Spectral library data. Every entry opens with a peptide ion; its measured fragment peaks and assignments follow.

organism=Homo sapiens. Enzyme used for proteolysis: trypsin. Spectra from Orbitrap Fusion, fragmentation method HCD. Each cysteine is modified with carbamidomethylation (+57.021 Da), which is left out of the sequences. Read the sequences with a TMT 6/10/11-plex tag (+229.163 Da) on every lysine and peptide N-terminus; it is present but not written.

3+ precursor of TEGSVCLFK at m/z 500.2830
  110.071 | 8
  120.081 | 36 Imm-F
  133.043 | 28 Imm-C(cam)
  149.537 | 6
  149.543 | 6
  149.550 | 15
  149.557 | 5
  173.457 | 10
  205.143 | 8
  230.170 | 19 cleaved tag
  246.127 | 14
  248.181 | 7
  376.275 | 70 y1
  460.259 | 6 b2
  464.271 | 9
  489.360 | 18
  517.282 | 11 b3
  523.344 | 100 y2
  559.330 | 7
  574.304 | 6
  576.319 | 11 a4
  586.304 | 20 b4-H2O
  604.314 | 62 b4
  611.339 | 11
  636.429 | 38 y3
  672.414 | 13
  675.388 | 18 a5
  685.372 | 7 b5-H2O
  687.385 | 10
  703.383 | 50 b5
  711.401 | 5
  713.450 | 5
  739.399 | 23
  772.404 | 22
  786.453 | 4
  796.459 | 16 y4
  835.416 | 6 a6
  863.414 | 24 b6
  873.488 | 5
  976.500 | 5 b7
Confidence in the match: almost certain, 99%

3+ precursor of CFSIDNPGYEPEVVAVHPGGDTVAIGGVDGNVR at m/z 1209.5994
  110.071 | 27 Imm-H
  136.076 | 6 Imm-Y
  173.461 | 18
  175.119 | 6 y1
  227.103 | 20 internal EP
  230.170 | 7 cleaved tag
  235.119 | 7 internal HP
  326.171 | 20 internal PEV
  390.201 | 9 b1
  425.239 | 7 internal PEVV
  445.252 | 42 y4
  447.187 | 9 internal PGYE
  496.277 | 11 internal PEVVA
  537.270 | 7 b2
  560.768 | 6
  561.268 | 6
  624.302 | 12 b3
  737.387 | 11 b4
  742.380 | 9 y16++
  773.392 | 14 y8
  801.905 | 10 y17-H2O++
  810.908 | 8 y17++
  811.412 | 10 y17++ isotope
  852.412 | 45 b5
  886.477 | 7 y9
  957.512 | 11 y10
  966.456 | 61 b6
  1108.078 | 6 y23++
  1120.529 | 16 b8
  1157.628 | 18 y12
  1256.599 | 6
  1283.592 | 19 b9
  1331.671 | 9
  1386.696 | 14 y15
  1412.636 | 55 b10
  1483.750 | 100 y16
  1620.808 | 25 y17
  1720.888 | 7
  1790.912 | 5 y19
  1791.921 | 8 y19 isotope
Confidence in the match: almost certain, 99%

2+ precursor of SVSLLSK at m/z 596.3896
  120.081 | 10
  175.119 | 17
  230.170 | 82 cleaved tag
  287.192 | 9
  289.207 | 9 a1
  317.202 | 42 b1
  376.276 | 34 y1
  386.261 | 10
  388.276 | 15 a2
  416.271 | 34 b2
  436.231 | 45
  457.298 | 14
  463.308 | 52 y2
  503.303 | 31 b3
  570.381 | 15
  576.393 | 42 y3
  581.386 | 11
  587.385 | 40 parent-H2O++
  587.830 | 6
  598.375 | 8 b4-H2O
  616.388 | 44 b4
  641.420 | 9
  689.477 | 20 y4
  729.473 | 36 b5
  756.447 | 50
  776.509 | 52 y5
  806.417 | 7
  816.505 | 14 b6
  820.478 | 8
  834.519 | 13
  875.581 | 23 y6
  962.508 | 6
  962.610 | 30
  1019.640 | 6
  1033.543 | 7
  1033.647 | 32
  1034.542 | 14
  1034.650 | 75
  1037.552 | 13
  1037.657 | 100
Confidence in the match: highly likely, 95%